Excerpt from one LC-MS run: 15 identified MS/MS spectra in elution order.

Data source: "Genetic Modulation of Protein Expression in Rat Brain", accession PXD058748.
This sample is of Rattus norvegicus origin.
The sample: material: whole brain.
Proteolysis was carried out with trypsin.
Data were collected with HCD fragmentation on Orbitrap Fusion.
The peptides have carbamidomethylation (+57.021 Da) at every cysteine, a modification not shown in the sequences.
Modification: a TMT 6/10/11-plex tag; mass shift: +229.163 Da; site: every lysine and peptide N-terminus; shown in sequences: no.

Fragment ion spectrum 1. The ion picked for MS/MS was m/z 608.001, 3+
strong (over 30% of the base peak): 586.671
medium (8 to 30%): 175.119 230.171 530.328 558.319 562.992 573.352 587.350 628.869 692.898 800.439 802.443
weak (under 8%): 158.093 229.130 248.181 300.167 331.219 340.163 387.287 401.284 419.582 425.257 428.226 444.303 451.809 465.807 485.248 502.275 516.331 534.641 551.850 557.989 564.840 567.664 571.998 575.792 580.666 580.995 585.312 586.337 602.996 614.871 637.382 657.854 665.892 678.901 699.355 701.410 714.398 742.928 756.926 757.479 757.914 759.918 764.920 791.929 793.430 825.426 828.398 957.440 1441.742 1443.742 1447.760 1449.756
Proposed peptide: TLKEENM[Oxidation]QQAR
Certainty: secure
Molecular formula: C70[13C]8H134N20[15N]2O25S | Share of listed intensity explained: 45% | Bonds covered: 8 of 10 | Source protein: Taxilin gamma (Txlng, A0A0G2QC39) | Protein positions: 224-234 | Taxon: Rattus norvegicus | Residues the ladder does not order: Q8-A10
Labelled peaks:
| m/z | ion |
|---|---|
| 586.671 | precursor-CH4SO+++ |
| 587.350 | b_6++ |
| 530.328 | b_5++ |
| 230.171 | intact tag |
| 175.119 | y_1 |
| 465.807 | b_4++ |
| 699.355 | y_6-CH4SO |
| 401.284 | b_3++ |
| 502.275 | y_4 |
| 158.093 | y_1-NH3 |
| 957.440 | y_8-CH4SO |
| 828.398 | y_7-CH4SO |
| 331.219 | b_1 |
| 485.248 | y_4-NH3 |
| 585.312 | y_5-CH4SO |
| 444.303 | b_2 |
| 229.130 | y_2-NH3 |

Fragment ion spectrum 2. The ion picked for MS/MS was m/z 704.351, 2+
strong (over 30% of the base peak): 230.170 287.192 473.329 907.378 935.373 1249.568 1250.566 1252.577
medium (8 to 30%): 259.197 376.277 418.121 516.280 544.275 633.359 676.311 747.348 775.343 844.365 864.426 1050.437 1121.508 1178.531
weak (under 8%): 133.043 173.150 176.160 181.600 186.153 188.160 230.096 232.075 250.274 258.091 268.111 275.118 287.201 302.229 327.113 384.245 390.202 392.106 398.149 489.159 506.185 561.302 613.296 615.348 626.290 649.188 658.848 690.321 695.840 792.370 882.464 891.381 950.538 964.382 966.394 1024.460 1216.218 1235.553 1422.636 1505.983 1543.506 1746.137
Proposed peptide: GPCCACPK
Certainty: secure
Molecular formula: C52[13C]8H100N14[15N]2O16S3 | Share of listed intensity explained: 66% | Bonds covered: 6 of 7 | Source protein: Insulin-like growth factor 1 receptor (Igf1r, P24062) | Protein positions: 698-705 | Taxon: Rattus norvegicus | Residues the ladder does not order: C4-A5
Labelled peaks:
| m/z | ion |
|---|---|
| 473.329 | y_2 |
| 230.170 | intact tag |
| 907.378 | a_6 |
| 935.373 | b_6 |
| 287.192 | b_1 |
| 633.359 | y_3 |
| 775.343 | b_5 |
| 747.348 | a_5 |
| 1121.508 | y_7 |
| 376.277 | y_1 |
| 516.280 | a_3 |
| 544.275 | b_3 |
| 864.426 | y_5 |
| 259.197 | a_1 |
| 418.121 | int(PCC) |
| 258.091 | int(PC) |
| 1024.460 | y_6 |
| 133.043 | immonium C(cam) |
| 695.840 | precursor-NH3++ |
| 489.159 | int(PCCA) |
| 615.348 | y_3-H2O |
| 384.245 | b_2 |
| 649.188 | int(PCCAC) |
| 230.096 | int(PC-CO) |
| 392.106 | int(CCA) |
| 232.075 | int(CA) |

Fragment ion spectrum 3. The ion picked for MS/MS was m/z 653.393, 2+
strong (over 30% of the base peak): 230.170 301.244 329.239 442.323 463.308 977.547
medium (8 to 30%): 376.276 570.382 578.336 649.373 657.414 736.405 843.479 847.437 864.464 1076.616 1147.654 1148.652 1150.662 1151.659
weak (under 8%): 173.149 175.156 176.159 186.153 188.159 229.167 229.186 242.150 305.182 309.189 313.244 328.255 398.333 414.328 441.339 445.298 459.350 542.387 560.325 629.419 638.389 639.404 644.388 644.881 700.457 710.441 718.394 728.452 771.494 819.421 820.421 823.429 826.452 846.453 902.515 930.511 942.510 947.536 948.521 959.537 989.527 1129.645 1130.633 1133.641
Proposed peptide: VIQSADSK
Certainty: secure
Molecular formula: C51[13C]8H102N12[15N]2O18 | Share of listed intensity explained: 78% | Bonds covered: 7 of 7 | Source protein: Importin 5 (Ipo5, A0ABK0LAL4) | Protein positions: 1099-1106 | Taxon: Rattus norvegicus | Residues the ladder does not order: none
Labelled peaks:
| m/z | ion |
|---|---|
| 230.170 | intact tag |
| 463.308 | y_2 |
| 329.239 | b_1 |
| 301.244 | a_1 |
| 977.547 | y_7 |
| 442.323 | b_2 |
| 843.479 | b_6 |
| 736.405 | y_5 |
| 570.382 | b_3 |
| 864.464 | y_6 |
| 657.414 | b_4 |
| 578.336 | y_3 |
| 376.276 | y_1 |
| 649.373 | y_4 |
| 847.437 | y_6-NH3 |
| 414.328 | a_2 |
| 728.452 | b_5 |
| 542.387 | a_3 |
| 846.453 | y_6-H2O |
| 930.511 | b_7 |
| 629.419 | a_4 |
| 644.881 | precursor-NH3++ |
| 644.388 | precursor-H2O++ |
| 242.150 | int(IQ) |
| 700.457 | a_5 |
| 639.404 | b_4-H2O |
| 718.394 | y_5-H2O |
| 959.537 | y_7-H2O |
| 710.441 | b_5-H2O |
| 445.298 | y_2-H2O |
| 902.515 | a_7 |
| 826.452 | b_6-NH3 |
| 560.325 | y_3-H2O |

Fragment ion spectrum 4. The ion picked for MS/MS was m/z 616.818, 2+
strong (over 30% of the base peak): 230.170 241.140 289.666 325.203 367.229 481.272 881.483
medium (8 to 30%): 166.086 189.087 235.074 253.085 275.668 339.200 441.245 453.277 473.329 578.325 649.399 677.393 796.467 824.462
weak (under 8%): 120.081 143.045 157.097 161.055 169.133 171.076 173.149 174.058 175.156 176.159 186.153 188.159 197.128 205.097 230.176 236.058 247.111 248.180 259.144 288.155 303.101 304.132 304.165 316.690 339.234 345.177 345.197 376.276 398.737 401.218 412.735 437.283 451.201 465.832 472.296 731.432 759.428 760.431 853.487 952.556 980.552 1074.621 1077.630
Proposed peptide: HNPVFGVM[Oxidation]S
Certainty: secure
Molecular formula: C52[13C]4H86N13[15N]O15S | Share of listed intensity explained: 66% | Bonds covered: 7 of 8 | Residues the ladder does not order: M8-S9
Labelled peaks:
| m/z | ion |
|---|---|
| 481.272 | b_2 |
| 881.483 | b_6 |
| 230.170 | intact tag |
| 367.229 | b_1 |
| 677.393 | b_4 |
| 339.200 | b_4++ |
| 253.085 | y_2 |
| 649.399 | a_4 |
| 189.087 | y_2-CH4SO |
| 441.245 | b_6++ |
| 578.325 | b_3 |
| 235.074 | y_2-H2O |
| 824.462 | b_5 |
| 453.277 | a_2 |
| 796.467 | a_5 |
| 169.133 | int(PV-CO) |
| 339.234 | a_1 |
| 412.735 | b_5++ |
| 952.556 | a_7 |
| 120.081 | immonium F |
| 205.097 | int(FG) |
| 304.132 | int(GVM[Oxidation]) |
| 304.165 | int(VFG) |
| 288.155 | y_3-CH4SO |
| 980.552 | b_7 |
| 451.201 | int(FGVM[Oxidation]) |
| 401.218 | int(PVFG) |
| 853.487 | a_6 |
| 157.097 | int(GV) |
| 247.111 | int(VM[Oxidation]) |
| 345.177 | y_4-CH4SO |
| 197.128 | int(PV) |

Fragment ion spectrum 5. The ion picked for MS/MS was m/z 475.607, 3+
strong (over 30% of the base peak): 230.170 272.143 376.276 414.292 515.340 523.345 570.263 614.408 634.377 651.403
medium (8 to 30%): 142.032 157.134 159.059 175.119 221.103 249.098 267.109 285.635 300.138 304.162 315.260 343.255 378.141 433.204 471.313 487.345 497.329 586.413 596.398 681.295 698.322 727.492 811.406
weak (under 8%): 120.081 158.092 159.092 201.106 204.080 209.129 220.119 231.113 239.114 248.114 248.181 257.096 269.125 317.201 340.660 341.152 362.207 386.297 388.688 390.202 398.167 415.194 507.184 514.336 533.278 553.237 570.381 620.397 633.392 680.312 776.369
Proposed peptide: IATVLQHEER
Certainty: secure
Molecular formula: C59[13C]4H106N17[15N]O19 | Share of listed intensity explained: 58% | Bonds covered: 9 of 9 | Source protein: GATOR complex protein NPRL3 (Nprl3, A0A8I6AV56) | Protein positions: 162-171 | Taxon: Rattus norvegicus | Residues the ladder does not order: none
Labelled peaks:
| m/z | ion |
|---|---|
| 515.340 | b_3 |
| 230.170 | intact tag |
| 414.292 | b_2 |
| 614.408 | b_4 |
| 570.263 | y_4 |
| 497.329 | b_3-H2O |
| 343.255 | b_1 |
| 304.162 | y_2 |
| 175.119 | y_1 |
| 433.204 | y_3 |
| 249.098 | int(HE-H2O) |
| 681.295 | y_5-NH3 |
| 698.322 | y_5 |
| 596.398 | b_4-H2O |
| 285.635 | y_4++ |
| 586.413 | a_4 |
| 487.345 | a_3 |
| 315.260 | a_1 |
| 727.492 | b_5 |
| 267.109 | int(HE) |
| 811.406 | y_6 |
| 158.092 | y_1-NH3 |
| 680.312 | y_5-H2O |
| 553.237 | y_4-NH3 |
| 341.152 | y_5-NH3++ |
| 239.114 | int(HE-CO) |
| 415.194 | y_3-H2O |
| 340.660 | y_5-H2O++ |
| 386.297 | a_2 |

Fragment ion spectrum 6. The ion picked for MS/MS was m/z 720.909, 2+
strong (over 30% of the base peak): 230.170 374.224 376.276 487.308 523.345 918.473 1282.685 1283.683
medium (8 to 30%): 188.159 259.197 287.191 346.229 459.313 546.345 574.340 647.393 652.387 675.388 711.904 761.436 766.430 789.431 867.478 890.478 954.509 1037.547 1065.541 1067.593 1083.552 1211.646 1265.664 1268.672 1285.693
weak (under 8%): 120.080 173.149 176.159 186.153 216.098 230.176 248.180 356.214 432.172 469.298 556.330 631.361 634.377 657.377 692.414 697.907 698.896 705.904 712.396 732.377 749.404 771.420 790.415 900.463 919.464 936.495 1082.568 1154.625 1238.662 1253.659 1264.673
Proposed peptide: GSLSTNEFK
Certainty: secure
Molecular formula: C58[13C]8H107N13[15N]2O20 | Share of listed intensity explained: 76% | Bonds covered: 8 of 8 | Residues the ladder does not order: none
Labelled peaks:
| m/z | ion |
|---|---|
| 230.170 | intact tag |
| 374.224 | b_2 |
| 918.473 | b_7 |
| 376.276 | y_1 |
| 523.345 | y_2 |
| 487.308 | b_3 |
| 574.340 | b_4 |
| 789.431 | b_6 |
| 459.313 | a_3 |
| 954.509 | y_6 |
| 890.478 | a_7 |
| 346.229 | a_2 |
| 287.191 | b_1 |
| 766.430 | y_4 |
| 675.388 | b_5 |
| 1065.541 | b_8 |
| 867.478 | y_5 |
| 652.387 | y_3 |
| 711.904 | precursor-H2O++ |
| 647.393 | a_5 |
| 546.345 | a_4 |
| 1037.547 | a_8 |
| 761.436 | a_6 |
| 259.197 | a_1 |
| 1067.593 | y_7 |
| 657.377 | b_5-H2O |
| 712.396 | precursor-NH3++ |
| 1154.625 | y_8 |
| 634.377 | y_3-H2O |
| 556.330 | b_4-H2O |
| 771.420 | b_6-H2O |
| 936.495 | y_6-H2O |
| 749.404 | y_4-NH3 |
| 120.080 | immonium F |
| 900.463 | b_7-H2O |
| 356.214 | b_2-H2O |
| 216.098 | int(TN) |
| 432.172 | int(STNE) |
| 469.298 | b_3-H2O |

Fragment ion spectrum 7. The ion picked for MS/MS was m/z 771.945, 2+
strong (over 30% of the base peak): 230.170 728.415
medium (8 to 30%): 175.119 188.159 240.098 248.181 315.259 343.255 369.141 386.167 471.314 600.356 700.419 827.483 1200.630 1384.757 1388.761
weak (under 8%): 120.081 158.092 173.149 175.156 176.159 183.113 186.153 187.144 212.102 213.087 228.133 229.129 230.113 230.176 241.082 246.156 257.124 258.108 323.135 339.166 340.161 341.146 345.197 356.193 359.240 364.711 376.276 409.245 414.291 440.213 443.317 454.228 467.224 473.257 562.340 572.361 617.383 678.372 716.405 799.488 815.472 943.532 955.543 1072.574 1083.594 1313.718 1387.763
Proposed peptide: IQEQVQQTLAR
Certainty: secure
Molecular formula: C63[13C]4H116N19[15N]O21 | Share of listed intensity explained: 60% | Bonds covered: 10 of 10 | Source protein: Plakophilin-2 (Pkp2, F1M7L9) | Protein positions: 56-66 | Taxon: Rattus norvegicus | Residues the ladder does not order: none
Labelled peaks:
| m/z | ion |
|---|---|
| 230.170 | intact tag |
| 728.415 | b_4 |
| 175.119 | y_1 |
| 315.259 | a_1 |
| 343.255 | b_1 |
| 471.314 | b_2 |
| 600.356 | b_3 |
| 827.483 | b_5 |
| 386.167 | int(QEQ) |
| 1200.630 | y_10 |
| 700.419 | a_4 |
| 943.532 | y_8 |
| 955.543 | b_6 |
| 572.361 | a_3 |
| 1072.574 | y_9 |
| 229.129 | y_2-NH3 |
| 799.488 | a_5 |
| 158.092 | y_1-NH3 |
| 716.405 | y_6 |
| 356.193 | int(QVQ) |
| 443.317 | a_2 |
| 815.472 | y_7 |
| 246.156 | y_2 |
| 359.240 | y_3 |
| 1083.594 | b_7 |

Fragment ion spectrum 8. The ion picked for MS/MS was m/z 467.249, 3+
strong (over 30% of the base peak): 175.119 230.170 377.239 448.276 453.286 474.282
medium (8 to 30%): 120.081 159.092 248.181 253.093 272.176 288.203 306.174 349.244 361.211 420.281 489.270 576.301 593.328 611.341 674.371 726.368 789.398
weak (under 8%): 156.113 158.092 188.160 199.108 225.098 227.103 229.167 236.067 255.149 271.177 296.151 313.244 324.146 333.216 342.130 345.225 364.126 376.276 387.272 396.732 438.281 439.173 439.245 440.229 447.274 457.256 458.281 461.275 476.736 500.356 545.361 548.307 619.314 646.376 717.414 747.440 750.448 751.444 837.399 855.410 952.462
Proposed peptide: FAPEDHWLR
Certainty: secure
Molecular formula: C63[13C]4H95N16[15N]O16 | Share of listed intensity explained: 70% | Bonds covered: 8 of 8 | Residues the ladder does not order: none
Labelled peaks:
| m/z | ion |
|---|---|
| 230.170 | intact tag |
| 448.276 | b_2 |
| 474.282 | y_3 |
| 377.239 | b_1 |
| 175.119 | y_1 |
| 593.328 | y_4-H2O |
| 789.398 | b_5 |
| 611.341 | y_4 |
| 288.203 | y_2 |
| 420.281 | a_2 |
| 349.244 | a_1 |
| 120.081 | immonium F |
| 306.174 | y_4++ |
| 159.092 | immonium W |
| 253.093 | int(DH) |
| 726.368 | y_5 |
| 674.371 | b_4 |
| 271.177 | y_2-NH3 |
| 158.092 | y_1-NH3 |
| 324.146 | int(HW) |
| 646.376 | a_4 |
| 296.151 | int(HW-CO) |
| 952.462 | y_7 |
| 457.256 | y_3-NH3 |
| 225.098 | int(DH-CO) |
| 855.410 | y_6 |
| 837.399 | y_6-H2O |
| 476.736 | y_7++ |
| 439.173 | int(DHW) |
| 342.130 | int(PED) |
| 227.103 | int(PE) |
| 199.108 | int(PE-CO) |

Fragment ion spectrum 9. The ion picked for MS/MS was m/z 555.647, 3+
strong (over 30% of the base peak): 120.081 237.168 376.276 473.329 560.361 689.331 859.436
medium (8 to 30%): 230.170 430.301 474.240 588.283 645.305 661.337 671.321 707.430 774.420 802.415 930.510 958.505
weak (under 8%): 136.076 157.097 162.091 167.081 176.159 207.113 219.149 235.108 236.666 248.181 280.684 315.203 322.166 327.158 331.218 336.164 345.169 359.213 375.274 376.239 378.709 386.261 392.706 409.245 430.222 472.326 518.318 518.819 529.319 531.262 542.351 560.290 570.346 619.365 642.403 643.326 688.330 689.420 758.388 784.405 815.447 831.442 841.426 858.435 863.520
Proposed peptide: EDGGTLGVFSPK
Certainty: secure
Molecular formula: C69[13C]8H123N15[15N]2O23 | Share of listed intensity explained: 86% | Bonds covered: 11 of 11 | Residues the ladder does not order: none
Labelled peaks:
| m/z | ion |
|---|---|
| 859.436 | b_7 |
| 473.329 | y_2 |
| 689.331 | b_5 |
| 376.276 | y_1 |
| 120.081 | immonium F |
| 237.168 | y_2++ |
| 560.361 | y_3 |
| 230.170 | intact tag |
| 671.321 | b_5-H2O |
| 707.430 | y_4 |
| 958.505 | b_8 |
| 802.415 | b_6 |
| 661.337 | a_5 |
| 588.283 | b_4 |
| 474.240 | b_2 |
| 930.510 | a_8 |
| 774.420 | a_6 |
| 207.113 | int(FS-CO) |
| 359.213 | b_1 |
| 841.426 | b_7-H2O |
| 531.262 | b_3 |
| 235.108 | int(FS) |
| 784.405 | b_6-H2O |
| 831.442 | a_7 |
| 689.420 | y_4-H2O |
| 542.351 | y_3-H2O |
| 863.520 | y_6 |
| 157.097 | int(GV) |
| 280.684 | y_3++ |
| 331.218 | a_1 |
| 560.290 | a_4 |

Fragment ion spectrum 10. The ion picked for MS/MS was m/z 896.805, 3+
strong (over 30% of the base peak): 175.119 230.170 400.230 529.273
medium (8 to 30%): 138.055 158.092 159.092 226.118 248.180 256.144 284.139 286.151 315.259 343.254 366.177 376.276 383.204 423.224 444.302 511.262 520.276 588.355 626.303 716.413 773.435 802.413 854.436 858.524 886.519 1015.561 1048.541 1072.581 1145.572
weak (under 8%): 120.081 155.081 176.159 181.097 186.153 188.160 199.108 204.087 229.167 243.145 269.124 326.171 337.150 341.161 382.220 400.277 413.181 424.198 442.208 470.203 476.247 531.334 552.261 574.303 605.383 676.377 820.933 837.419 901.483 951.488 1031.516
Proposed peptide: LTSGQGLEGPWERPPPLDEPQR
Certainty: secure
Molecular formula: C116[13C]4H187N32[15N]O37 | Share of listed intensity explained: 76% | Bonds covered: 15 of 21 | Residues the ladder does not order: P10-R13, P16-D18, P20-Q21
Labelled peaks:
| m/z | ion |
|---|---|
| 230.170 | intact tag |
| 400.230 | y_3 |
| 529.273 | y_4 |
| 175.119 | y_1 |
| 1048.541 | y_9 |
| 773.435 | b_6 |
| 343.254 | b_1 |
| 315.259 | a_1 |
| 226.118 | int(PQ) |
| 1015.561 | b_8 |
| 423.224 | int(PPLD) |
| 886.519 | b_7 |
| 383.204 | y_3-NH3 |
| 511.262 | y_4-H2O |
| 520.276 | int(PPPLD) |
| 854.436 | y_7 |
| 444.302 | b_2 |
| 256.144 | int(PW-CO) |
| 716.413 | b_5 |
| 286.151 | y_2-NH3 |
| 858.524 | a_7 |
| 588.355 | b_4 |
| 1072.581 | b_9 |
| 159.092 | immonium W |
| 158.092 | y_1-NH3 |
| 284.139 | int(PW) |
| 531.334 | b_3 |
| 326.171 | int(PLD) |
| 951.488 | y_8 |
| 341.161 | int(GPW) |
| 1031.516 | y_9-NH3 |
| 382.220 | y_3-H2O |
| 837.419 | y_14++ |
| 413.181 | int(PWE) |
| 476.247 | y_8++ |
| 155.081 | int(GP) |
| 820.933 | b_13++ |
| 470.203 | int(EGPW) |

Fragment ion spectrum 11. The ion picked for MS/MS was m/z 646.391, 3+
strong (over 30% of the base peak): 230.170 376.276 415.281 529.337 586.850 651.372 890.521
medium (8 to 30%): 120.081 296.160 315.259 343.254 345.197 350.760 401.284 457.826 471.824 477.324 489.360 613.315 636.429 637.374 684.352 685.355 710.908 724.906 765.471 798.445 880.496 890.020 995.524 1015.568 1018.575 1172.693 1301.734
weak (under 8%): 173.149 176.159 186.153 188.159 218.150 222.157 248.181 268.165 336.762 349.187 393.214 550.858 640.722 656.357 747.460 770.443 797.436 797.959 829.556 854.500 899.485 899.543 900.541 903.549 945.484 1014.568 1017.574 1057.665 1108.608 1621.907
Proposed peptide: LKEIDDEFIK
Certainty: secure
Molecular formula: C81[13C]12H152N15[15N]3O25 | Share of listed intensity explained: 62% | Bonds covered: 9 of 9 | Source protein: Atlastin-1 (Atl1, Q6PST4) | Protein positions: 286-295 | Taxon: Rattus norvegicus | Residues the ladder does not order: none
Labelled peaks:
| m/z | ion |
|---|---|
| 230.170 | intact tag |
| 586.850 | b_6++ |
| 376.276 | y_1 |
| 651.372 | b_7++ |
| 415.281 | b_3++ |
| 529.337 | b_5++ |
| 489.360 | y_2 |
| 765.471 | y_4 |
| 880.496 | y_5 |
| 636.429 | y_3 |
| 724.906 | b_8++ |
| 120.081 | immonium F |
| 343.254 | b_1 |
| 995.524 | y_6 |
| 1172.693 | b_6 |
| 315.259 | a_1 |
| 471.824 | b_4++ |
| 350.760 | b_2++ |
| 1301.734 | b_7 |
| 640.722 | precursor-NH3+++ |
| 1057.665 | b_5 |
| 829.556 | b_3 |
| 797.959 | y_9++ |
| 1108.608 | y_7 |
| 747.460 | y_4-H2O |

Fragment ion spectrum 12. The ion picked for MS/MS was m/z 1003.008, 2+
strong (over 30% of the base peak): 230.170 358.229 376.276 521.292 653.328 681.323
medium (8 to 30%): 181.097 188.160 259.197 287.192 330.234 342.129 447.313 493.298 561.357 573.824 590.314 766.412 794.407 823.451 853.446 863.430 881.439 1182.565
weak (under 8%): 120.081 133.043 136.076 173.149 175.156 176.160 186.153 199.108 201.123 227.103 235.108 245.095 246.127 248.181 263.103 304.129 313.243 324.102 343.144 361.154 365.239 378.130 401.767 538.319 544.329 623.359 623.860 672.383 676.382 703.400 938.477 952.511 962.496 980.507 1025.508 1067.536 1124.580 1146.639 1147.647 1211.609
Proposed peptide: GAYCLSVSDFDNAK
Certainty: secure
Molecular formula: C82[13C]8H139N19[15N]2O28S | Share of listed intensity explained: 81% | Bonds covered: 13 of 13 | Source protein: Proto-oncogene tyrosine-protein kinase Src (Src, Q9WUD9) | Protein positions: 185-198 | Taxon: Rattus norvegicus | Residues the ladder does not order: none
Labelled peaks:
| m/z | ion |
|---|---|
| 230.170 | intact tag |
| 681.323 | b_4 |
| 358.229 | b_2 |
| 653.328 | a_4 |
| 521.292 | b_3 |
| 376.276 | y_1 |
| 330.234 | a_2 |
| 287.192 | b_1 |
| 881.439 | b_6 |
| 561.357 | y_3 |
| 493.298 | a_3 |
| 447.313 | y_2 |
| 794.407 | b_5 |
| 766.412 | a_5 |
| 863.430 | b_6-H2O |
| 853.446 | a_6 |
| 1182.565 | b_9 |
| 259.197 | a_1 |
| 823.451 | y_5 |
| 120.081 | immonium F |
| 136.076 | immonium Y |
| 343.144 | int(CLS-H2O) |
| 980.507 | b_7 |
| 324.102 | int(YC) |
| 1025.508 | y_7 |
| 938.477 | y_6 |
| 263.103 | int(DF) |
| 676.382 | y_4 |
| 952.511 | a_7 |
| 1067.536 | b_8 |
| 544.329 | y_3-NH3 |
| 361.154 | int(CLS) |
| 235.108 | int(AY) |
| 962.496 | b_7-H2O |
| 201.123 | int(LS) |
| 378.130 | int(DFD) |
| 133.043 | immonium C(cam) |
| 1124.580 | y_8 |
| 1211.609 | y_9 |

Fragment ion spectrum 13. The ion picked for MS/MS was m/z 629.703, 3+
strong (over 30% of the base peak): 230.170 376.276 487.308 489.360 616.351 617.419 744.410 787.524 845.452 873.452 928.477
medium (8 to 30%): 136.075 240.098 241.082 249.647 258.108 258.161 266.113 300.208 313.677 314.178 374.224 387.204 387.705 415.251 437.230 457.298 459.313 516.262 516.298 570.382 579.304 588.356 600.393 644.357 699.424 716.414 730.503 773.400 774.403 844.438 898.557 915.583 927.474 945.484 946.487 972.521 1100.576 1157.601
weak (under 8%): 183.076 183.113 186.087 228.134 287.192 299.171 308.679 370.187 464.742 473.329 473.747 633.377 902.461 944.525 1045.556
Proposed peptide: GSLEQEVQGLQLK
Certainty: secure
Molecular formula: C77[13C]8H145N19[15N]2O26 | Share of listed intensity explained: 63% | Bonds covered: 12 of 12 | Residues the ladder does not order: none
Labelled peaks:
| m/z | ion |
|---|---|
| 873.452 | b_6 |
| 376.276 | y_1 |
| 616.351 | b_4 |
| 489.360 | y_2 |
| 744.410 | b_5 |
| 487.308 | b_3 |
| 230.170 | intact tag |
| 617.419 | y_3 |
| 787.524 | y_5 |
| 845.452 | a_6 |
| 600.393 | y_3-NH3 |
| 972.521 | b_7 |
| 374.224 | b_2 |
| 915.583 | y_6 |
| 258.108 | int(EQ) |
| 588.356 | a_4 |
| 898.557 | y_6-NH3 |
| 716.414 | a_5 |
| 1100.576 | b_8 |
| 730.503 | y_4 |
| 1157.601 | b_9 |
| 459.313 | a_3 |
| 240.098 | int(EQ-H2O) |
| 299.171 | int(QGL) |
| 186.087 | int(QG) |
| 944.525 | a_7 |
| 287.192 | b_1 |
| 228.134 | int(VQ) |

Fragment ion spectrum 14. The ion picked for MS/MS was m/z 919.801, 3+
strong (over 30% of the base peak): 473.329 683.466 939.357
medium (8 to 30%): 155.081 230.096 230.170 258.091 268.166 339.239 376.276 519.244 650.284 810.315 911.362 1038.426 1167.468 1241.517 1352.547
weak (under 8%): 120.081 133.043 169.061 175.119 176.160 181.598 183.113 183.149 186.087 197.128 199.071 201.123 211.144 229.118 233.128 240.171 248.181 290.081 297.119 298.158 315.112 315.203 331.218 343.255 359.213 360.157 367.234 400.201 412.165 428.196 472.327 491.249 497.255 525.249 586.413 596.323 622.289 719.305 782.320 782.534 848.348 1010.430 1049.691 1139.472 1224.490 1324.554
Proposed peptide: ECMCEVEGQVPCPGLVPLPK
Certainty: secure
Molecular formula: C113[13C]8H199N27[15N]2O35S4 | Share of listed intensity explained: 86% | Bonds covered: 15 of 19 | Source protein: Small ribosomal subunit protein mS25 (Mrps25, Q4QR80) | Protein positions: 138-157 | Taxon: Rattus norvegicus | Residues the ladder does not order: V10-C12, P13-L15
Labelled peaks:
| m/z | ion |
|---|---|
| 473.329 | y_2 |
| 939.357 | b_5 |
| 683.466 | y_4 |
| 230.170 | intact tag |
| 258.091 | int(PC) |
| 268.166 | int(PGL) |
| 519.244 | b_2 |
| 1038.426 | b_6 |
| 810.315 | b_4 |
| 650.284 | b_3 |
| 911.362 | a_5 |
| 230.096 | int(PC-CO) |
| 155.081 | int(PG) |
| 376.276 | y_1 |
| 1167.468 | b_7 |
| 1352.547 | b_9 |
| 1224.490 | b_8 |
| 359.213 | b_1 |
| 782.320 | a_4 |
| 367.234 | int(PGLV) |
| 412.165 | int(PCPG) |
| 525.249 | int(PCPGL) |
| 183.149 | int(PL-CO) |
| 1010.430 | a_6 |
| 586.413 | y_3 |
| 1324.554 | a_9 |
| 622.289 | a_3 |
| 186.087 | int(GQ) |
| 315.112 | int(CPG) |
| 782.534 | y_5 |
| 133.043 | immonium C(cam) |
| 290.081 | int(CE) |
| 331.218 | a_1 |
| 1049.691 | y_8 |
| 491.249 | a_2 |
| 428.196 | int(CPGL) |
| 1139.472 | a_7 |
| 229.118 | int(EV) |
| 211.144 | int(PL) |
| 201.123 | int(EV-CO) |
| 197.128 | int(VP) |

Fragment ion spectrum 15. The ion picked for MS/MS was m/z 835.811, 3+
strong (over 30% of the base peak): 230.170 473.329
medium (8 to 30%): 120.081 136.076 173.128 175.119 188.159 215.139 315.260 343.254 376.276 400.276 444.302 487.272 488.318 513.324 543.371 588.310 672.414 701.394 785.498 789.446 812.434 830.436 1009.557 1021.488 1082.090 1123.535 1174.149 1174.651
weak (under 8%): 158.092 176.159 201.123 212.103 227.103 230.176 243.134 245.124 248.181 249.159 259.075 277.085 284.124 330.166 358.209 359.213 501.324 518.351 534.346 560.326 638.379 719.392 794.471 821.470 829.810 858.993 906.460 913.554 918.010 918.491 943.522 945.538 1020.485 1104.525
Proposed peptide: ITVELQSTEKETAELLSR
Certainty: secure
Molecular formula: C103[13C]8H191N25[15N]2O37 | Share of listed intensity explained: 44% | Bonds covered: 11 of 17 | Source protein: inositol-1,4-bisphosphate 1-phosphatase (Inpp1, A0ABK0LV86) | Protein positions: 139-156 | Taxon: Rattus norvegicus | Residues the ladder does not order: S7-E9, T12-E14, L15-S17
Labelled peaks:
| m/z | ion |
|---|---|
| 230.170 | intact tag |
| 672.414 | b_4 |
| 315.260 | a_1 |
| 343.254 | b_1 |
| 175.119 | y_1 |
| 444.302 | b_2 |
| 543.371 | b_3 |
| 488.318 | y_4 |
| 1009.557 | b_14++ |
| 1082.090 | y_17++ |
| 785.498 | b_5 |
| 789.446 | y_7 |
| 245.124 | y_2-NH3 |
| 158.092 | y_1-NH3 |
| 918.491 | y_8 |
| 638.379 | y_9++ |
| 358.209 | y_3-NH3 |
| 858.993 | b_11++ |
| 794.471 | b_10++ |
| 330.166 | int(TVE) |
| 829.810 | precursor-H2O+++ |
| 913.554 | b_6 |